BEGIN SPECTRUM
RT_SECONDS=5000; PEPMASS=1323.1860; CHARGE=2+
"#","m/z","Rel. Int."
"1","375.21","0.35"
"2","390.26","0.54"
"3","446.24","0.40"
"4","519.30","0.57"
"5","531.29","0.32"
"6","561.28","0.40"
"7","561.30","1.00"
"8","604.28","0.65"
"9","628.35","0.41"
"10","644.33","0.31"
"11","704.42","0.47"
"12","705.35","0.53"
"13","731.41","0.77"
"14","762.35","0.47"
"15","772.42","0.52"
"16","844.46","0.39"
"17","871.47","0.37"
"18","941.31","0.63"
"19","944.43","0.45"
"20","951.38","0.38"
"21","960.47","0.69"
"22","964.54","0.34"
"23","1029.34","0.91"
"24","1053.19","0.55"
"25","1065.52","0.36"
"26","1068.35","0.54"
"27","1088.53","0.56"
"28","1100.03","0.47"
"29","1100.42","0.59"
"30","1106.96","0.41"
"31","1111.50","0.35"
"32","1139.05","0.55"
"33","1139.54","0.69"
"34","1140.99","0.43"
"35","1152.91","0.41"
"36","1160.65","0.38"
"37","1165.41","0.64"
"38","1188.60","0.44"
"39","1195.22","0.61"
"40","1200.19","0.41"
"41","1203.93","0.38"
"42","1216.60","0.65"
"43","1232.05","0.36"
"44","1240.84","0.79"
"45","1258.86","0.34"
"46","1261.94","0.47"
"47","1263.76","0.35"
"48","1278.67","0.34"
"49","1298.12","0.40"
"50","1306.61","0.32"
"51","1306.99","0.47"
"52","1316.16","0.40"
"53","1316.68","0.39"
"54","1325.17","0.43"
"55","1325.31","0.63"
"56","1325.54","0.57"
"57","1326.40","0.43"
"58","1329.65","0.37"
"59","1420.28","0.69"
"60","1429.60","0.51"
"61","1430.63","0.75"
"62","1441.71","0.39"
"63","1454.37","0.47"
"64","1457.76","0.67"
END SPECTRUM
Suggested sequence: GLFQVVSGGMVLQLQQGDQVWVEK
Confidence: fairly high
Precursor error: -4.1 ppm
Bonds covered: 7 of 23
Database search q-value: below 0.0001
Source protein: Complement C1q subcomponent subunit A (C1QA, P02745)
Taxon: Homo sapiens
Neutral mass: 2644.357 Da
Residues whose order the peaks leave open: G1-Q4, V5-S7, G8-Q13, G17-V20, W21-K24
Annotation: 561.30 = y(4), 960.47 = y(8), 1088.53 = y(9) +Q, 1216.60 = y(10) +Q, 1329.65 = y(11) +L, 446.24 = b(4), 731.41 = b(7) +VVS, 1316.68 = b(13)

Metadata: Derived from Homo sapiens. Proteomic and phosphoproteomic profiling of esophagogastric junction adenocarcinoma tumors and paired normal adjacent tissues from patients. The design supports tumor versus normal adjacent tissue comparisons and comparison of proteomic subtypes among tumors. The sample: material: esophagogastric junction tissue. The digest was prepared with trypsin. The instrument in this experiment was autoflex.